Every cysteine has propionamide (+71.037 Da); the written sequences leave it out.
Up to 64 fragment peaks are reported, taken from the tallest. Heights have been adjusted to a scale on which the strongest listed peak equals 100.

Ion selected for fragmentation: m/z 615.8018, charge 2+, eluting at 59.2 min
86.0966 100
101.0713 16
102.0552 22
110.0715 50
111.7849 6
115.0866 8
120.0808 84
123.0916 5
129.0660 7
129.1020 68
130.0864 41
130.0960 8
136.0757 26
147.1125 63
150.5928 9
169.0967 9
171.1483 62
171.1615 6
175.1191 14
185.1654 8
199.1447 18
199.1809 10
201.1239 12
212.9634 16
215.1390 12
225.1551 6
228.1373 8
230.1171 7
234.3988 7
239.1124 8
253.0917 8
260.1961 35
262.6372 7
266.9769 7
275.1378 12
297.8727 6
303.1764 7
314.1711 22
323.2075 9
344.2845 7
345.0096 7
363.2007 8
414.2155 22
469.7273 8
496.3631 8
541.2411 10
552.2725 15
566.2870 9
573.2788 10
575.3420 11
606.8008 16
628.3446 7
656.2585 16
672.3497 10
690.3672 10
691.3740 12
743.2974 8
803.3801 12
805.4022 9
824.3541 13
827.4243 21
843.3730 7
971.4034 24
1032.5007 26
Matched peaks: immonium L/I at 86.0966 | immonium F at 120.0808 | y1-18 at 129.1020 | y1 at 147.1125 | immonium H at 110.0715 | y1-17 at 130.0864 | y2 at 260.1961 | b8 at 971.4034 | y7(2+) at 414.2155 | immonium E at 102.0552 | y7 at 827.4243 | precursor-18(2+) at 606.8008 | b5 at 656.2585 | y9(2+) at 552.2725 | b7-18 at 824.3541 | b2 at 275.1378 | y5 at 575.3420 | y6-18 at 672.3497 | y6 at 690.3672 | b4 at 541.2411 | b6 at 743.2974 | y8-18(2+) at 469.7273 | internal-HD at 253.0917
Proposed sequence: (fo)-VFEHDSVELK
Probability: 90%
PTMs: formylation on the N-terminus
Formula: C55H83N13O19
Bonds covered: 8 of 9
From protein: S-formylglutathione hydrolase (ESD, Q08E20)
Species: Bos taurus
Order not shown by the fragments: V7-E8

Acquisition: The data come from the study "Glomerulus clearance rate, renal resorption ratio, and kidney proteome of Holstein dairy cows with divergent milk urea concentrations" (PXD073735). Source species: Bos taurus. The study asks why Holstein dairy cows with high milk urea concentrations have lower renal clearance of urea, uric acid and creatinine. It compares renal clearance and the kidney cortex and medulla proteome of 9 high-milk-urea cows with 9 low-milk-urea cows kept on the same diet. Enzyme used for proteolysis: trypsin. Data acquired on Q Exactive HF.